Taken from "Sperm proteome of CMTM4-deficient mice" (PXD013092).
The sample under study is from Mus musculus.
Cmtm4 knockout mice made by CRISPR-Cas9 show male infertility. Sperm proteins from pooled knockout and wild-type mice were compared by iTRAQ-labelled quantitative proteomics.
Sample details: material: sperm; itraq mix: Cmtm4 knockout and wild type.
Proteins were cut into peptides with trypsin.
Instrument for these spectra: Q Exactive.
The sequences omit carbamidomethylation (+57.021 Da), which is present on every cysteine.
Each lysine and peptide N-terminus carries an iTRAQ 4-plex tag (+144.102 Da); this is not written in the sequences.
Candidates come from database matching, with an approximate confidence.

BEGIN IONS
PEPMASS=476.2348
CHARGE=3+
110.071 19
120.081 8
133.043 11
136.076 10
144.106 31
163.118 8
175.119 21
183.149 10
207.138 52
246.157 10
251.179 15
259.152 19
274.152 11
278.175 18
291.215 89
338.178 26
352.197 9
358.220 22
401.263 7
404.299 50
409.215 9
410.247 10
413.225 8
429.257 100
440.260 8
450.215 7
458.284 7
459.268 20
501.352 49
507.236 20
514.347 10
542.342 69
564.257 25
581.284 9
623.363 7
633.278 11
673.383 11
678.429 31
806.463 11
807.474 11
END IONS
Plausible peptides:
1. MSSGGCSDPLK (secure, 99%)
Chemical formula: C52[13C]6H99N15[15N]2O20S2
Explained intensity: 30%
Cleavages seen: 6 of 10
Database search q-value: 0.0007
Protein match: Stabilizer of axonemal microtubules 4 (Saxo4, Q148A4)
Species: Mus musculus
Observed mass: 1425.683 Da
Order taken from the database: M1-S3, C6-D8
Fragment matches: 133.043: imm C(cam) | 251.179: y3²⁺ | 291.215: y1 | 404.299: y2 | 450.215: b3 | 501.352: y3 | 507.236: b4 | 564.257: b5